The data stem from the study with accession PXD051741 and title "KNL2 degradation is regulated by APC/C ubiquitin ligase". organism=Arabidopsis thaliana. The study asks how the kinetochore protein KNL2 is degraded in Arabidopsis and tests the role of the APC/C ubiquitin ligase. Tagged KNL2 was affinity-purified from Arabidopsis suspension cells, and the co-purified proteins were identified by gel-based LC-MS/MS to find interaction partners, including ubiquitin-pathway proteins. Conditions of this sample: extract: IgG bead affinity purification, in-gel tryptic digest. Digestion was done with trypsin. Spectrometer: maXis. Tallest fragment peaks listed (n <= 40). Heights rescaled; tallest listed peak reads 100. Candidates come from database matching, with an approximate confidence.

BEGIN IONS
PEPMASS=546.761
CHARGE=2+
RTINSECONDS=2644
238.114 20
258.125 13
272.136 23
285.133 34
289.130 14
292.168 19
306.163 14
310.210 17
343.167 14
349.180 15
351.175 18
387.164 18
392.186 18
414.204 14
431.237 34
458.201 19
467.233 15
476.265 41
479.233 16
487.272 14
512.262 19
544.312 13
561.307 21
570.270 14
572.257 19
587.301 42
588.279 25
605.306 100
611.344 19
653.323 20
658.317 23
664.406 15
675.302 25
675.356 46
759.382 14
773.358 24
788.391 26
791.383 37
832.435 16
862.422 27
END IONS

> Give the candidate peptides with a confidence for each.
ETAWEAVMR
Estimated confidence: 0.99

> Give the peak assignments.
y2-17 (289.13) | y2 (306.16) | internal-AWE (387.16) | internal-AWEA (458.20) | y4 (476.27) | y5-18 (587.30) | y5-17 (588.28) | y5 (605.31) | y6 (791.38) | y7 (862.42)

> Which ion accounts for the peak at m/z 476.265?
You are looking at y4 at m/z 476.265, which corresponds to the last 4 residues (AVMR), charge 1+.

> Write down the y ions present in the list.
y2, y4, y5, y6 and y7.

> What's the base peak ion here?
m/z 605.306 = y5; the last 5 residues (EAVMR), charge 1+.

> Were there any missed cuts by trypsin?
No.